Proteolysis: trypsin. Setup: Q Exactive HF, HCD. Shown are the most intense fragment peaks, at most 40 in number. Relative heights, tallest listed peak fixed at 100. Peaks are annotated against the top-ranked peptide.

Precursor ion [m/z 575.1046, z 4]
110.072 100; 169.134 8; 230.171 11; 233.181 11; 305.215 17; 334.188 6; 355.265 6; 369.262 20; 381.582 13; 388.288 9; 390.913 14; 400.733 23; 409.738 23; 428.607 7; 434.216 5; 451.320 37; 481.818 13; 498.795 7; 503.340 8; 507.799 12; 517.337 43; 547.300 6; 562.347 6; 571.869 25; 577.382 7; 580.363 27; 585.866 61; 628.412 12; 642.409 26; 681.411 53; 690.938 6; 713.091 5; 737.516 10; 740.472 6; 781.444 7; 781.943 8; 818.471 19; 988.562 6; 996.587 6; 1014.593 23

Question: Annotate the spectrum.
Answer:
451.320: y1 +K[TMTpro]
580.363: y2 +E
681.411: y3 +T
818.471: y4 +H
409.738: y4^2
1014.593: y6 +PV
507.799: y6^2
737.516: b1 +[TMTpro]-K[TMTpro]
369.262: b1^2
481.818: b3^2 +PQ
517.337: b4^2 +A
585.866: b5^2 +H
390.913: b5^3
642.409: b6^2 +L
428.607: b6^3
690.938: b7^2 +P
740.472: b8^2 +V
562.347: y2-18
400.733: y4-18^2
996.587: y6-18
498.795: y6-18^2
334.188: int(PVH)
434.216: int(PQAH)
547.300: int(PQAHL)
110.072: immonium H
305.215: intact tag

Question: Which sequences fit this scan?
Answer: [TMTpro]-K[TMTpro]PQAHLPVHTEK[TMTpro] 99%

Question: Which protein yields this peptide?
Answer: Trafficking protein particle complex subunit 8 (TRAPPC8, Q9Y2L5), residues 1209 to 1220.

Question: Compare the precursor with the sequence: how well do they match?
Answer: The error is +2.4 ppm, given a calculated m/z of 575.1032.